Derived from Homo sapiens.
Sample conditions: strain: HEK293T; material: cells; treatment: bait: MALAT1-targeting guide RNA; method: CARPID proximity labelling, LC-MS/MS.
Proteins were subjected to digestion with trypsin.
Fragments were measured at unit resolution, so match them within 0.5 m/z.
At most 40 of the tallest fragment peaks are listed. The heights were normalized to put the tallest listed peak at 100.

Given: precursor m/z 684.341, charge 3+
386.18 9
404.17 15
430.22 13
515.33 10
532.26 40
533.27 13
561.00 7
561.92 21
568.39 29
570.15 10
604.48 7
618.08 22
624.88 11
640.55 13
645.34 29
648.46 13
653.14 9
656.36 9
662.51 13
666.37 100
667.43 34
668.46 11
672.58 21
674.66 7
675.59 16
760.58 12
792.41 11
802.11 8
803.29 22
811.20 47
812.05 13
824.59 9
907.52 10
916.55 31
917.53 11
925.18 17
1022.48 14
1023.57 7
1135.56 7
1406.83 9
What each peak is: y3 +NDR at 404.17, y4 +Q at 532.26, y5 +I at 645.34, y6 +F at 792.41, y7 +D at 907.52, y8 +D at 1022.48, y9 +L at 1135.56, y9(2+) at 568.39, y10(2+) +I at 624.88, y13(2+) +PQ[+0.9840]F at 811.20, y15(2+) +QV at 925.18, b4 at 430.22, b6 +PQ[+0.9840] at 656.36, b8 +FI at 916.55, b9(2+) +L at 515.33, b12 +DDF at 1406.83, b13(2+) +I at 760.58, b14(2+) +Q at 824.59, y3-H2O at 386.18, y4 M+1 at 533.27, b8 M+1 at 917.53, y8 M+1 at 1023.57
Top hit: TTQVPQ[+0.9840]FILDDFIQNDR
Match confidence: 0.90
Alternatives: TTQ[+0.9840]VPQFILDDFIQNDR 0.05
Backbone bonds with an ion: 11 of 16
Source protein: ATP-dependent RNA helicase A (DHX9, Q08211)
Location: 418-434
Organism: Homo sapiens
Precursor neutral mass: 2050.001 Da
Order taken from the database: Q3-V4, P5-Q6, N15-R17